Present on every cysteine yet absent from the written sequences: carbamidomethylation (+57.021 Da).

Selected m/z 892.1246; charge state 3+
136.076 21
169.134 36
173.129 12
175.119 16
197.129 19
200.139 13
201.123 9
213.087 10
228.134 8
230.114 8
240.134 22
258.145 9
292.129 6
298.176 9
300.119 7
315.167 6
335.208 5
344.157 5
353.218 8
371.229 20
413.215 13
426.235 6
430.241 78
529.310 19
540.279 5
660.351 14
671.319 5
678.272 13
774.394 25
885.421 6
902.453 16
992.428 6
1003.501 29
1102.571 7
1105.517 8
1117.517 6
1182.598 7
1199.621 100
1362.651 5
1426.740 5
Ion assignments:
mz,ion
136.076,Imm-Y
169.134,int(PV-CO)
173.129,int(SI-CO)
175.119,y1
197.129,int(PV)
200.139,int(IN-CO)
201.123,int(SI)
213.087,int(PD)
228.134,int(IN)
230.114,int(TQ)
240.134,b2-H2O
258.145,b2
292.129,int(YQ)
298.176,int(PVT)
300.119,int(PDS)
315.167,int(SIN)
344.157,int(TQN)
353.218,b3-H2O
371.229,b3
413.215,y4-NH3
426.235,int(PVTQ)
430.241,y4
529.310,y5
540.279,int(PVTQN)
660.351,y6
671.319,int(PVTQNM)
678.272,int(PDSSYQ)
774.394,y7
885.421,y8-NH3
902.453,y8
1003.501,y9
1102.571,y10
1117.517,b10-H2O
1182.598,y11-NH3
1199.621,y11
1362.651,b12
1426.740,y13
What it could be:
* EKLPDSSYQSINIPVTQNMVPSAR (99%)
Mods: none
Precursor mass error: +3.3 ppm
Intensity explained: 97%
Organism: Equus caballus

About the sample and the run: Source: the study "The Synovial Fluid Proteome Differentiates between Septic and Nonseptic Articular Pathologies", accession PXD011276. The analysed material came from Equus caballus. Synovial fluid treated with hyaluronidase, low-abundance proteins enriched with ProteoMiner beads, on-bead trypsin digestion with RapiGest; nano-LC C18 2 h gradient, Q Exactive HF positive DDA top12 HCD; Progenesis QI label-free quantification. Recorded for this sample: material: synovial fluid; health: osteoarthritis; extract: ProteoMiner low-abundance protein enrichment, on-bead tryptic digest. Enzyme used for proteolysis: trypsin.